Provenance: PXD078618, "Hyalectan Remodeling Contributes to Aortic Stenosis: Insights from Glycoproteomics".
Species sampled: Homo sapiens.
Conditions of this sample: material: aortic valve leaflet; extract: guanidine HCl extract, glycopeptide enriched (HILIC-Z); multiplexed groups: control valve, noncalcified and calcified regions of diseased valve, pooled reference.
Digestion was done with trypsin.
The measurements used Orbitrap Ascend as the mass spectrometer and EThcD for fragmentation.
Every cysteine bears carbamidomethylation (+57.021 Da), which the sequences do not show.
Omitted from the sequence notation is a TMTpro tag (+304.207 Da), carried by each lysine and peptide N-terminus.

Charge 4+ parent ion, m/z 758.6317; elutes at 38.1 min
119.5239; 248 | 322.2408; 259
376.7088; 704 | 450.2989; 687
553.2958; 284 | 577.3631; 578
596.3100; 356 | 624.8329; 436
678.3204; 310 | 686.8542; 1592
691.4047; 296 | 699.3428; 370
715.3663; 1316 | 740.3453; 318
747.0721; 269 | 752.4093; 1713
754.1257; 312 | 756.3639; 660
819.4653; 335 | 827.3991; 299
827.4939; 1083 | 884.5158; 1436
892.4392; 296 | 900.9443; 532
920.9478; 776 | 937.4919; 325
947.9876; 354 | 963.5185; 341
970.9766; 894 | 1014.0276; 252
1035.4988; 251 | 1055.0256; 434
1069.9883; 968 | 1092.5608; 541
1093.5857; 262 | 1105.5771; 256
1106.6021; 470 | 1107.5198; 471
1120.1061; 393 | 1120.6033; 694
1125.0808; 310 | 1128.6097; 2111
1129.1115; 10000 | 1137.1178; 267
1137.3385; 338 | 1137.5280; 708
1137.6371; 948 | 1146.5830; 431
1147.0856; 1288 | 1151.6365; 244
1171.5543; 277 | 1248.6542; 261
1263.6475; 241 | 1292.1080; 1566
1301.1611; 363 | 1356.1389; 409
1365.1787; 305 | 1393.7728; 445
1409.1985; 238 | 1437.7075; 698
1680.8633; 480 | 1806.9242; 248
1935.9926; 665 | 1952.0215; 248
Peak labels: c1 at 450.2989; y13++ at 596.3100; c10++ at 624.8329; c4 at 691.4047; y7 at 699.3428; z8 at 740.3453; parent-H2O++++ at 754.1257; y8 at 756.3639; c6 at 819.4653; y9 at 827.3991; b16++ at 892.4392; y20++ at 900.9443; b17++ at 920.9478; c8 at 963.5185; z21++ at 970.9766; z22++ at 1035.4988; c20++ at 1055.0256; c9 at 1092.5608; z24++ at 1107.5198; c22++ at 1147.0856; z26++ at 1171.5543; z29++ at 1292.1080; c26++ at 1301.1611; c28++ at 1409.1985; c29++ at 1437.7075
Putative peptide: QGPSGASGERGPPGPM[Oxidation]GPPGLAGPPGESGR, fairly confident, 95%
Formula: C121[13C]7H204N38[15N]2O43S
Precursor error: +2.5 ppm
Intensity explained: 29%
Cleavages seen: 15 of 29
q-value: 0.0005
Source protein: Collagen alpha-1(I) chain (COL1A1, P02452)
Protein positions: 985-1014
Organism: Homo sapiens